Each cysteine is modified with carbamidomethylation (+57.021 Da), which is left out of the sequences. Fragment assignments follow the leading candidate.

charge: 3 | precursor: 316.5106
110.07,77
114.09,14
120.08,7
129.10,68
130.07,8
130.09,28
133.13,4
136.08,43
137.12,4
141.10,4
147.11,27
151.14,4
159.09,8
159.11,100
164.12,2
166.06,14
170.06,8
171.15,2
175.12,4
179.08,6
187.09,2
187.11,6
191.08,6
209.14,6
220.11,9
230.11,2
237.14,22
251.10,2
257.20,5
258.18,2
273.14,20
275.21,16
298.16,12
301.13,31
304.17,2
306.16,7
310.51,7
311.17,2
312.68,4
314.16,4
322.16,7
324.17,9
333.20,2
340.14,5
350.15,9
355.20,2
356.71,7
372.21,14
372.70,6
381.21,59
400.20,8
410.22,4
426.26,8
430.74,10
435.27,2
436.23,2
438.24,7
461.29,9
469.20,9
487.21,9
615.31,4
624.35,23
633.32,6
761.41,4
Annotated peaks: 147.11: y1+ +K, 275.21: y2+ +K, 461.29: y3+ +W, 624.35: y4+ +Y, 312.68: y4++, 761.41: y5+ +H, 381.21: y5++, 430.74: y6++ +V, 187.11: b2+ +SV, 324.17: b3+ +H, 129.10: y1-H2O+, 130.09: y1-NH3+, 257.20: y2-H2O+, 258.18: y2-NH3+, 304.17: y4-NH3++, 306.16: b3-H2O+, 159.11: a2+, 310.51: precursor-H2O+++, 209.14: internal-VH-CO, 237.14: internal-VH, 273.14: internal-HY-CO, 301.13: internal-HY, 322.16: internal-YW-CO, 350.15: internal-YW, 400.20: internal-VHY, 487.21: internal-HYW, 615.31: internal-HYWK, 110.07: immonium H, 136.08: immonium Y, 159.09: immonium W
Ranked matches: {"SVHYWKK": "99%"}
Modifications: none | Formula: C46H66N12O10 | Share of listed intensity explained: 77% | Bonds covered: 6 of 6 | Observed mass: 946.510 Da | Residues the ladder does not order: none

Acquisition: The sample was prepared from Homo sapiens. Recorded for this sample: extract: whole proteome; method: triplex SILAC (light/medium/heavy), basic reversed-phase fractionation, Q Exactive; silac mix: light lenalidomide 1 uM, medium lenalidomide 10 uM, heavy DMSO; fraction: 01. Peptides were generated by digestion with trypsin. Fragmentation technique: HCD.